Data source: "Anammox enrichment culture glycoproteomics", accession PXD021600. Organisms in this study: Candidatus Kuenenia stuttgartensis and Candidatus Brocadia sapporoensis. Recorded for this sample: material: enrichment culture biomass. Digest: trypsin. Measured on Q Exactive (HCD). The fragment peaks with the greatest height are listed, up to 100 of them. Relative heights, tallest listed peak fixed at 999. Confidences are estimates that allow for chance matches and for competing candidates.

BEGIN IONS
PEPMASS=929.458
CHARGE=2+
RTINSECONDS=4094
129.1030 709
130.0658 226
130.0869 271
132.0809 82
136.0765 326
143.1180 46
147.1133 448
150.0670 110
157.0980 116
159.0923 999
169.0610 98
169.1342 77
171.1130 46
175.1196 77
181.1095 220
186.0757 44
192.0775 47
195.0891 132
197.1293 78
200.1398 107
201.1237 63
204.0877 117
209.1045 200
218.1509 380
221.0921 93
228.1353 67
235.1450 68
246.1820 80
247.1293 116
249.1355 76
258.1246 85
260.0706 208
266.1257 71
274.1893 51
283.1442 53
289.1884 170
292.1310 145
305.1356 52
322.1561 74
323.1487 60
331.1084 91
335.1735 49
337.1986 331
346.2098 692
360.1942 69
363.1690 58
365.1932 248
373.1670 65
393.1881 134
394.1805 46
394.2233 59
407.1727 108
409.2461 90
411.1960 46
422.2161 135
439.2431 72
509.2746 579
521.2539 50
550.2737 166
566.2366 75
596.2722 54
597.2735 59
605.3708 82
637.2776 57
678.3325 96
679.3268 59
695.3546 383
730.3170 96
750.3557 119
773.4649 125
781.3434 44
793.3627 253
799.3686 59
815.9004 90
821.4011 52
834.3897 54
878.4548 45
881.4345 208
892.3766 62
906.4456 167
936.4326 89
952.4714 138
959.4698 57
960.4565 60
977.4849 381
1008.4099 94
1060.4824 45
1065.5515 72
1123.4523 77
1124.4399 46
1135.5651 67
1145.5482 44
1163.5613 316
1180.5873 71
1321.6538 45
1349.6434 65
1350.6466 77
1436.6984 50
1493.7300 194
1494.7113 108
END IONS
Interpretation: GVAHGQQDIAWWYGAAK
ID confidence: very high, 99%
Modifications: none
Chemical formula: C86H120N24O23
Explained intensity: 72%
Order taken from the database: G1-V2
Fragment assignments: a2 = 129.1030 | y1-NH3 = 130.0869 | Imm-Y = 136.0765 | internal VA-CO = 143.1180 | y1 = 147.1133 | b2 = 157.0980 | Imm-W = 159.0923 | internal VA = 171.1130 | internal AH-CO = 181.1095 | internal HG = 195.0891 | a3 = 200.1398 | y2-NH3 = 201.1237 | internal AH = 209.1045 | y2 = 218.1509 | internal YG = 221.0921 | b3 = 228.1353 | internal AW = 258.1246 | internal AHG = 266.1257 | y3 = 289.1884 | internal YGA = 292.1310 | internal HGQ = 323.1487 | a4 = 337.1986 | y4 = 346.2098 | internal YGAA = 363.1690 | b4 = 365.1932 | internal WW = 373.1670 | a5 = 394.2233 | internal WYG = 407.1727 | b5 = 422.2161 | y5 = 509.2746 | b6 = 550.2737 | b7 = 678.3325 | y6 = 695.3546 | b8 = 793.3627 | y14 2+ = 815.9004 | a9 = 878.4548 | y7 = 881.4345 | b9 = 906.4456 | y8 = 952.4714 | b10-H2O = 959.4698 | b10-NH3 = 960.4565 | b10 = 977.4849 | y9 = 1065.5515 | a11 = 1135.5651 | b11-H2O = 1145.5482 | b11 = 1163.5613 | y10 = 1180.5873 | a12 = 1321.6538 | b12 = 1349.6434 | b12 13C = 1350.6466 | y12 = 1436.6984 | y13 = 1493.7300